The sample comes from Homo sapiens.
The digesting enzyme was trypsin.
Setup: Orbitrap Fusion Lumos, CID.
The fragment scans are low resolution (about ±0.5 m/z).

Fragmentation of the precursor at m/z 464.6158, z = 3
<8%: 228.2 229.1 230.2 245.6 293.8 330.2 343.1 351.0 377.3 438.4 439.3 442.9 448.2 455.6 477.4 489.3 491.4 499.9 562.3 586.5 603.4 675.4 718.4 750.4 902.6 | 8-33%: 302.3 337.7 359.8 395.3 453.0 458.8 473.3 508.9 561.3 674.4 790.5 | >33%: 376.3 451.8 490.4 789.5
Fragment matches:
376.3: y1 +K(+229.16)
490.4: y2 +N
603.4: y3 +L
302.3: y3(2+)
718.4: y4 +D
359.8: y4(2+)
448.2: b2 +(+229.16)-SM
561.3: b3 +L
674.4: b4 +L
337.7: b4(2+)
789.5: b5 +D
395.3: b5(2+)
902.6: b6 +L
451.8: b6(2+)
508.9: b7(2+) +N
586.5: y3-NH3
499.9: b7-H2O(2+)
458.8: p-H2O(3+)
377.3: y1+i
491.4: y2+i
562.3: b3+i
675.4: b4+i
790.5: b5+i
Rank 1: (+229.16)-SMLLDLNK(+229.16) (confidence 0.99)
Modifications: a TMT 6/10/11-plex tag on the N-terminus and a TMT 6/10/11-plex tag on K8; Formula: C56[13C]8H112N12[15N]2O17S; Calculated monoisotopic mass: 1390.8260 Da; Error: -0.3 ppm; Intensity explained: 81%; Bond coverage: 6 of 7; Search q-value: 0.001; Precursor neutral mass: 1390.826 Da